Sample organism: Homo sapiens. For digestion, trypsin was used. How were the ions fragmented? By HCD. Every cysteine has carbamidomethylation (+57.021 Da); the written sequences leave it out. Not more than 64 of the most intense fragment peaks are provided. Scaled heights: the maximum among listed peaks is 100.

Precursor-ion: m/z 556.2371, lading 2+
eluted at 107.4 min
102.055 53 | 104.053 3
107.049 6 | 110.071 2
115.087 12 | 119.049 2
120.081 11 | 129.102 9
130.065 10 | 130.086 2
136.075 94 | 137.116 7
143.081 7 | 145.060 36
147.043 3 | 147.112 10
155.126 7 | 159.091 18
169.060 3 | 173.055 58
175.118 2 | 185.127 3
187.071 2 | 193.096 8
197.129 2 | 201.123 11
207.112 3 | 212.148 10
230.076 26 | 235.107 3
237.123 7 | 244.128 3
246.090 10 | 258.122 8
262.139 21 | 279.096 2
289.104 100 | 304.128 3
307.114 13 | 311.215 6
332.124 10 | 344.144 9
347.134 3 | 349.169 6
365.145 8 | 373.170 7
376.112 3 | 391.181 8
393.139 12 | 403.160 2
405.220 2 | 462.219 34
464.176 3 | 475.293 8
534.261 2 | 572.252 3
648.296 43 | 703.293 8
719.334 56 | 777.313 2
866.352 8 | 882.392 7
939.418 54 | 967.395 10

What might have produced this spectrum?
[Carbamyl]-EGYAWAEDK - firm, 99%

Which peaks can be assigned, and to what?
136.075 -> Y immonium; 173.055 -> b1; 719.334 -> y6; 939.418 -> y8; 102.055 -> E immonium; 648.296 -> y5; 145.060 -> a1; 462.219 -> y4; 230.076 -> b2; 262.139 -> y2; 159.091 -> W immonium; 393.139 -> b3; 147.112 -> y1; 129.102 -> y1-H2O; 258.122 -> internal AW; 391.181 -> y3; 365.145 -> a3; 882.392 -> y7; 373.170 -> y3-H2O; 244.128 -> y2-H2O; 207.112 -> internal YA-CO; 235.107 -> internal YA; 464.176 -> b4; 130.086 -> y1-NH3

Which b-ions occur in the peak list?
b1, b2, b3 and b4.